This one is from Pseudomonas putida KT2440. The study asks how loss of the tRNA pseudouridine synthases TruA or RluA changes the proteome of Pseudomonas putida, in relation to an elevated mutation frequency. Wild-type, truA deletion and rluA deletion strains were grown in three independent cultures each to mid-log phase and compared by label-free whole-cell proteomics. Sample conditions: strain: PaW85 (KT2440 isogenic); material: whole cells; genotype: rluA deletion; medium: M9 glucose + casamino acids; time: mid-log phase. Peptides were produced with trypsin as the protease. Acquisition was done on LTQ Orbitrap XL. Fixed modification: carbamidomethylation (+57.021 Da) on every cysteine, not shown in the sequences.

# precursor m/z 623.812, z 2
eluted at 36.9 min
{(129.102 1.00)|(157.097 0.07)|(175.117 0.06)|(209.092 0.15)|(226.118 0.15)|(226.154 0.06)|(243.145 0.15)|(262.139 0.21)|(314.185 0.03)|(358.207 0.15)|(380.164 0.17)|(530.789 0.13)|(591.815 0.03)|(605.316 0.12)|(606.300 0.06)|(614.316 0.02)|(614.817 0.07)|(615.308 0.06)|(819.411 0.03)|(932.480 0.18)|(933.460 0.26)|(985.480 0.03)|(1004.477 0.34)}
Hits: {"NKANGVCQIKD": "90%"}
Modified residues: only the fixed ones | Chemical formula: C50H87N17O18S | Calculated monoisotopic mass: 1245.6136 Da | Bonds covered: 4 of 10 | Taxon: Pseudomonas putida | Order not fixed by the main ion series: N1-K2, G5-I9, K10-D11
Ions assigned:
mz,ion
262.14,y2 +KD
819.41,y7
933.46,y8 +N
1004.48,y9 +A
243.15,b2 +NK
314.19,b3 +A
985.48,b9
226.12,b2-NH3
614.82,precursor-H2O^2
615.31,precursor-NH3^2